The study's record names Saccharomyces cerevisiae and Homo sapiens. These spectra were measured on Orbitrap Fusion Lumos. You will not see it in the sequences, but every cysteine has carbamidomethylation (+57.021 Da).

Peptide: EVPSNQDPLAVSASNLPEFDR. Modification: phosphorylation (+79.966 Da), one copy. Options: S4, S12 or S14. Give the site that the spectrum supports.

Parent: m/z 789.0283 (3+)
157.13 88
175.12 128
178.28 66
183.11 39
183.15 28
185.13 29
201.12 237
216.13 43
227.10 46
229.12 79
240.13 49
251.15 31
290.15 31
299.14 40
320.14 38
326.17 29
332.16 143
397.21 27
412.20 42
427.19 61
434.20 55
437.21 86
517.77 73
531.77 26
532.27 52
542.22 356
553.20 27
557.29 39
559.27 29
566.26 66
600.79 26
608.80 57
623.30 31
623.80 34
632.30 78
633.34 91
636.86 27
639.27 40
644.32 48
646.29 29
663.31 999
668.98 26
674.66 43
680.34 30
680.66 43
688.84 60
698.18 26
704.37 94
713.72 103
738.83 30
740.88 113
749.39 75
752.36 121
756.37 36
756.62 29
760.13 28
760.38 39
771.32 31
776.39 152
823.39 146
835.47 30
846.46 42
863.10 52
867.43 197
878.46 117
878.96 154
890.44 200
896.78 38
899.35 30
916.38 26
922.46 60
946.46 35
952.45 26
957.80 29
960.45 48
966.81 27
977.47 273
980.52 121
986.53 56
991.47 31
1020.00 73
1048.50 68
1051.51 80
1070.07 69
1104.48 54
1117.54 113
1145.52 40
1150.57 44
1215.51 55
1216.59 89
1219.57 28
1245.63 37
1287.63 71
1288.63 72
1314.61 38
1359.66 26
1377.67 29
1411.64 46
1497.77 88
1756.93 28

The fragment evidence, y8 at 977.47 and y9 at 1048.50, agrees with S12 but not with S14. Agreement with b10 at 1051.51, b11 at 1150.57 and y10 at 1215.51 is found for S12 but not for S4. The site is S12: EVPSNQDPLAVS[Phospho]ASNLPEFDR.

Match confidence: 0.99
Annotation: {"157.13": "LA-CO internal", "175.12": "y1", "185.13": "LA internal", "201.12": "a2", "227.10": "PE internal", "229.12": "b2", "290.15": "y2", "299.14": "PSN internal", "326.17": "b3", "332.16": "y5 2+", "397.21": "DPLA internal", "427.19": "PSNQ internal", "437.21": "y3", "542.22": "PSNQD internal", "559.27": "y10-H3PO4 2+", "566.26": "y4", "608.80": "y11-H3PO4 2+", "639.27": "PSNQDP internal", "644.32": "y12-H3PO4 2+", "646.29": "y5-NH3", "663.31": "y5", "749.39": "y14-H3PO4 2+", "756.37": "parent-H3PO4 3+", "776.39": "y6", "890.44": "y7", "960.45": "y8-NH3", "977.47": "y8", "1020.00": "y19-H3PO4 2+", "1048.50": "y9", "1051.51": "b10", "1117.54": "y10-H3PO4", "1150.57": "b11", "1215.51": "y10", "1216.59": "y11-H3PO4", "1287.63": "y12-H3PO4", "1288.63": "y12-H3PO4 13C", "1377.67": "b14-H3PO4", "1497.77": "y14-H3PO4"}